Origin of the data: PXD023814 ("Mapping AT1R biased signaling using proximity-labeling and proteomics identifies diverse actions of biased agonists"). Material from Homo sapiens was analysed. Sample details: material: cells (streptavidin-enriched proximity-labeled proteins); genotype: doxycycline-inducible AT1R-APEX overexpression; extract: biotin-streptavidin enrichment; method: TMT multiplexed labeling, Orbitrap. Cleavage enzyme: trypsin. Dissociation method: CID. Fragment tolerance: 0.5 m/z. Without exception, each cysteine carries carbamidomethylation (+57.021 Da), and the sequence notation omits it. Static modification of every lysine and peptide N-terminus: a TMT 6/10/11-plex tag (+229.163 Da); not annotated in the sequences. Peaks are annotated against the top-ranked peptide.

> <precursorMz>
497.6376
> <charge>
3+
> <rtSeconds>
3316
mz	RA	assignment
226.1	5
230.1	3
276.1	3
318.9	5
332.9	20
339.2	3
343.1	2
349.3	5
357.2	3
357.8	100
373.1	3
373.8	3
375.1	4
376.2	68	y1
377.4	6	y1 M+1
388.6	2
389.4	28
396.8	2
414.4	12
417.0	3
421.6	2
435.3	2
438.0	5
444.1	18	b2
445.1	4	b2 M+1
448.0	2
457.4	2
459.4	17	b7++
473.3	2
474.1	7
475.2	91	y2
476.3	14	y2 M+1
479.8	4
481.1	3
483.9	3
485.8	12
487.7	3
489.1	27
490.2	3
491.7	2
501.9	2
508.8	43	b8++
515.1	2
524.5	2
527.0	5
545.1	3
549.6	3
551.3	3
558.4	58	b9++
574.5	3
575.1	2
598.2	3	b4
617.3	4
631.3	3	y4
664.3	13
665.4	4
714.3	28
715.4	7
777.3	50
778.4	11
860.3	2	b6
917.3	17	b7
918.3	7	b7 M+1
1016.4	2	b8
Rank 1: TIPGFDGVVK 0.99
Molecular formula: C64[13C]8H117N13[15N]2O18
Calculated monoisotopic mass: 1489.8910 Da
Precursor mass error: -0.0 ppm
Share of listed intensity explained: 45%
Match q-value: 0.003
From protein: Propionyl-CoA carboxylase alpha chain, mitochondrial (PCCA, P05165)
Protein's organism: Homo sapiens
Measured neutral mass: 1489.891 Da
Order not fixed by the main ion series: T1-I2, P3-G4, F5-D6